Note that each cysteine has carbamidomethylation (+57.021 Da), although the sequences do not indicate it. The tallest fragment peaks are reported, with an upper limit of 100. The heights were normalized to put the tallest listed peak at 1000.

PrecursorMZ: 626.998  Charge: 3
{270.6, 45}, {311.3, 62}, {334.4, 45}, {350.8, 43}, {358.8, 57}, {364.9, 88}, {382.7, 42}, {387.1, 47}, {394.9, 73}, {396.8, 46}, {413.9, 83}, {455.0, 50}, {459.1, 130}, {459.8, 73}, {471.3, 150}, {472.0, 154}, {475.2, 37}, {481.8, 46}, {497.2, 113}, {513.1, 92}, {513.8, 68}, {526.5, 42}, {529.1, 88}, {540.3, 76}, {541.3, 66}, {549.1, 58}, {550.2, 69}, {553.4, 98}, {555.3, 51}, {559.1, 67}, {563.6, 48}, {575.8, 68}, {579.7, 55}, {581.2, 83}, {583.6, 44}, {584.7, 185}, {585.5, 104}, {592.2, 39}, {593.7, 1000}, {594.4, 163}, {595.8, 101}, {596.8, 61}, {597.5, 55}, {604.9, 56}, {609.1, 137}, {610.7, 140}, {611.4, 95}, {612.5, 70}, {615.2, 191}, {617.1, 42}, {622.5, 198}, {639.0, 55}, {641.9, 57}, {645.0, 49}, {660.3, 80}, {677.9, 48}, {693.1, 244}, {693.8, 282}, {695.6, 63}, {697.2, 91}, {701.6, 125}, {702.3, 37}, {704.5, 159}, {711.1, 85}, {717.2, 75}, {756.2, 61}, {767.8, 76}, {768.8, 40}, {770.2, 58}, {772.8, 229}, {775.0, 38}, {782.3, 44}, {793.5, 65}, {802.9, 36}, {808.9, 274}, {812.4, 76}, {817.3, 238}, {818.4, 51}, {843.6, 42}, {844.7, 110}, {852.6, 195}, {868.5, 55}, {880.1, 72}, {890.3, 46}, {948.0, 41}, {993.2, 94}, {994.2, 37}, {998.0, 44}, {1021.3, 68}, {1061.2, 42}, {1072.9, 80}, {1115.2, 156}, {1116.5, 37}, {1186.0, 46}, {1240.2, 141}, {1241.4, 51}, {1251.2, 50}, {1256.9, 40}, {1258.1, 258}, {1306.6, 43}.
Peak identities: 459.1 (y4), 693.1 (y6 +AY), 993.2 (y9 +DNA), 497.2 (y9++), 610.7 (y11++ +LL), 704.5 (y13++ +ST), 472.0 (b4), 559.1 (b5 +S), 660.3 (b6 +T), 1115.2 (b10), 593.7 (b11++ +A), 711.1 (b13++ +AY), 852.6 (b16++ +NVA), 584.7 (b11-H2O++), 817.3 (y15++ or b15++), 994.2 (y9 isotope)
Suggested sequence: MNLLSTLLDNAAYNVAR
Match probability: 99%
PTMs: none | Cleavages seen: 8 of 16 | Protein match: Phenylalanine--tRNA ligase beta subunit (pheT, A0A2T5IKM8) | Species: Trichococcus patagoniensis

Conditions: The sample is from Trichococcus patagoniensis. Recorded for this sample: strain: DSM 18806T; material: cells; treatment: growth at 30 °C; extract: French press lysate, in-gel tryptic digest; fraction: gel slice a. The enzyme used for digestion was trypsin. Spectra from LTQ Orbitrap, fragmentation method CID. Expect fragment mass errors of up to 0.5 m/z.